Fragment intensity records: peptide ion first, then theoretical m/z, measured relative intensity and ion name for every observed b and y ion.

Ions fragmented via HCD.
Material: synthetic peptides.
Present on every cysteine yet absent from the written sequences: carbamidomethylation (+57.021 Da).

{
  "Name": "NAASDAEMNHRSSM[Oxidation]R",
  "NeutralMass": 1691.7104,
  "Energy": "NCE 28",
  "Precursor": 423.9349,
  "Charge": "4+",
  "mz_array": [175.12,186.09,257.12,263.80,326.66,345.49,388.51,395.19,412.19,450.53,452.21,479.54,503.22,506.87,517.73,530.22,582.26,617.77,675.29,718.80,754.32,759.81],
  "intensity_array": [66,306,74,26,79,129,93,239,662,458,535,531,163,25,849,32,692,1000,808,617,61,32],
  "annotation": ["y1+","b2+","b3+","y6+++","y5++","y8+++","y9+++","y6++","y10+++","y11+++","y7++","y12+++","y13+++","b14+++","y8++","b6+","y9++","y10++","y11++","y12++","y13++","b14++"]
}

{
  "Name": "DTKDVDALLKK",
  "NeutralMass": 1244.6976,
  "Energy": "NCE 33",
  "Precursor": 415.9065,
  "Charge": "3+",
  "mz_array": [147.11,173.09,194.65,217.08,251.19,275.21,280.14,286.71,337.65,344.22,345.18,373.17,388.29,393.76,451.27,460.20,501.38,515.32,559.27,572.41,674.30,687.44,745.34,786.51,901.54],
  "intensity_array": [619,28,59,147,190,810,22,193,61,24,162,40,1000,44,75,561,479,137,438,342,442,252,122,55,117],
  "annotation": ["y1+","b3++","y3++","b2+","y4++","y2+","b5++","y5++","b6++","y6++","b3+","b7++","y3+","y7++","y8++","b4+","y4+","y9++","b5+","y5+","b6+","y6+","b7+","y7+","y8+"]
}

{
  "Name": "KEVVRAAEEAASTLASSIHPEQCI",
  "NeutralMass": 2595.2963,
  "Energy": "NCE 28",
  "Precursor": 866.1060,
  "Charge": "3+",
  "mz_array": [292.13,542.29,577.81,621.33,646.29,671.85,728.39,763.91,783.35,807.43,896.43,976.02,983.46,1070.49,1083.58,1089.06,1141.53,1153.09,1154.62,1254.61],
  "intensity_array": [421,808,829,401,927,647,626,589,325,226,163,274,363,674,162,159,1000,397,250,201],
  "annotation": ["y2+","b10++","b11++","b12++","y5+","b13++","b14++","b15++","y6+","b16++","y7+","b19++","y8+","y9+","b10+","b21++","y10+","b22++","b11+","y11+"]
}

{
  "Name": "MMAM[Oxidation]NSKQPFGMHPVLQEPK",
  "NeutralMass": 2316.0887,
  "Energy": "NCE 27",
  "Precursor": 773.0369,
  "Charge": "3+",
  "mz_array": [147.11,244.17,263.09,334.13,373.21,405.74,474.27,690.36,754.32,810.47,818.44,861.95,918.97,947.53,992.49,1028.01,1037.47,1135.59,1370.57],
  "intensity_array": [221,874,292,320,86,142,133,257,433,1000,112,136,277,152,135,240,417,110,112],
  "annotation": ["y1+","y2+","b2+","b3+","y3+","y7++","y8++","y12++","b13++","y7+","y14++","y15++","y16++","y8+","y17++","y18++","b18++","y10+","b12+"]
}

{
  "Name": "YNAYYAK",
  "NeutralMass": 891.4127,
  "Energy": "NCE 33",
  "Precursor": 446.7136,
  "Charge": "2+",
  "mz_array": [147.11,218.15,272.64,278.11,349.15,381.21,512.21,544.28,615.31,729.36],
  "intensity_array": [495,819,5,484,616,1000,94,433,810,716],
  "annotation": ["y1+","y2+","y4++","b2+","b3+","y3+","b4+","y4+","y5+","y6+"]
}

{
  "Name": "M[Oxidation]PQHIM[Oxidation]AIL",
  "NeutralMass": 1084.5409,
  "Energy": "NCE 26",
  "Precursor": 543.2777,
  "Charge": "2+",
  "mz_array": [132.10,245.10,245.19,312.15,316.22,373.15,385.67,421.19,463.26,477.73,510.21,623.30,713.40,770.33,841.37,938.51,954.45],
  "intensity_array": [71,11,73,18,10,10,326,1000,6,172,31,59,8,118,461,9,103],
  "annotation": ["y1+","b2+","y2+","b5++","y3+","b3+","b6++","b7++","y4+","b8++","b4+","b5+","y6+","b6+","b7+","y8+","b8+"]
}

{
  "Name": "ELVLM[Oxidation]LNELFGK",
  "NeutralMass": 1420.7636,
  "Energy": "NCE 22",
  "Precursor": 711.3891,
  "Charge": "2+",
  "mz_array": [147.11,204.13,243.13,342.20,351.20,455.29,464.29,484.25,540.79,590.33,593.33,602.32,646.87,707.37,715.41,820.46,829.45,958.49,967.49,1071.58,1080.58,1179.64,1218.64,1275.67],
  "intensity_array": [51,556,524,521,488,143,157,52,651,763,120,166,52,469,118,712,57,68,805,131,1000,313,149,21],
  "annotation": ["y1+","y2+","b2+","b3+","y3+","b4+","y4+","y8++","y9++","y10++","y5+","b5+","y11++","y6+","b6+","y7+","b7+","b8+","y8+","b9+","y9+","y10+","b10+","b11+"]
}

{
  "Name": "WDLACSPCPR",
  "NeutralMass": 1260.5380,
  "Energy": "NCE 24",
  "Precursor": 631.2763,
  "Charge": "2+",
  "mz_array": [175.12,272.17,302.11,388.66,415.20,424.18,432.20,480.72,486.23,529.26,616.29,646.27,733.30,776.32,847.35,960.44,1075.47],
  "intensity_array": [13,107,693,57,429,16,48,174,212,550,590,110,66,1000,894,637,259],
  "annotation": ["y1+","y2+","b2+","y6++","b3+","y7++","y3+","y8++","b4+","y4+","y5+","b5+","b6+","y6+","y7+","y8+","y9+"]
}

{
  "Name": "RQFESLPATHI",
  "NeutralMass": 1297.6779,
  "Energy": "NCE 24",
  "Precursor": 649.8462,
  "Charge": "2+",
  "mz_array": [269.16,370.21,429.73,441.25,515.77,538.30,561.28,584.30,648.31,738.41,761.39,858.45,929.48,1030.53,1142.58],
  "intensity_array": [483,127,21,26,46,335,86,1000,22,31,371,23,180,610,22],
  "annotation": ["y2+","y3+","b7++","y4+","b9++","y5+","b4+","b10++","b5+","y7+","b6+","b7+","b8+","b9+","y10+"]
}

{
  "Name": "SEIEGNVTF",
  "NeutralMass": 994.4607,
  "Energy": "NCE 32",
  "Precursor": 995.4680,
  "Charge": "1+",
  "mz_array": [217.08,267.13,330.17,459.21,516.23,630.27,666.31,729.34],
  "intensity_array": [1000,286,729,259,147,243,80,523],
  "annotation": ["b2+","y2+","b3+","b4+","b5+","b6+","y6+","b7+"]
}

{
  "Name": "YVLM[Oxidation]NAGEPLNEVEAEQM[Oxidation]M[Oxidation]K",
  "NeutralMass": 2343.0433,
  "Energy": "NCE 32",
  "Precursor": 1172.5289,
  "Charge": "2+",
  "mz_array": [263.14,294.15,376.22,441.18,523.26,569.24,637.30,698.28,708.34,725.83,765.36,769.32,894.40,898.36,997.43,1126.48,1240.52,1450.66,1636.72,1707.76,1821.80],
  "intensity_array": [509,170,354,247,270,275,106,258,226,102,96,372,158,341,223,118,217,1000,250,87,47],
  "annotation": ["b2+","y2+","b3+","y3+","b4+","y4+","b5+","y5+","b6+","y12++","b7+","y6+","b8+","y7+","y8+","y9+","y10+","y12+","y14+","y15+","y16+"]
}

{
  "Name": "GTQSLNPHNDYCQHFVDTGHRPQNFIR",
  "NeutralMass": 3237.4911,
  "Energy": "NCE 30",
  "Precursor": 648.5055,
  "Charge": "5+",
  "mz_array": [159.08,175.12,575.30,613.33,670.84,720.38,725.68,764.02,793.91,802.04,847.72,862.44,880.08,1006.49,1202.55],
  "intensity_array": [374,85,237,1000,313,755,168,77,725,507,311,275,577,66,58],
  "annotation": ["b2+","y1+","y14+++","y10++","y11++","y12++","y17+++","y18+++","y13++","y19+++","y20+++","y14++","y21+++","y16++","y19++"]
}

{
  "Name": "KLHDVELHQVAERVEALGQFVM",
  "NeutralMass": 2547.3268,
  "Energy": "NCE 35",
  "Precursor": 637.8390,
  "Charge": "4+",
  "mz_array": [150.06,242.19,249.13,379.25,486.77,494.27,550.80,552.31,593.34,595.32,600.33,619.00,635.85,656.69,675.70,700.37,718.39,722.38,767.41,778.42,807.42,827.95,835.47,892.48,927.99,972.53,984.54,1013.05,1077.08,1150.61],
  "intensity_array": [1000,58,248,69,111,68,202,12,37,99,129,234,26,223,369,15,498,54,58,25,25,19,73,109,138,44,118,384,497,64],
  "annotation": ["y1+","b2+","y2+","b3+","b8++","b4+","b9++","b14+++","b5+","b15+++","b10++","b16+++","b11++","b17+++","b18+++","b12++","b19+++","b6+","b20+++","b13++","y21+++","b14++","b7+","b15++","b16++","b8+","b17++","b18++","b19++","b20++"]
}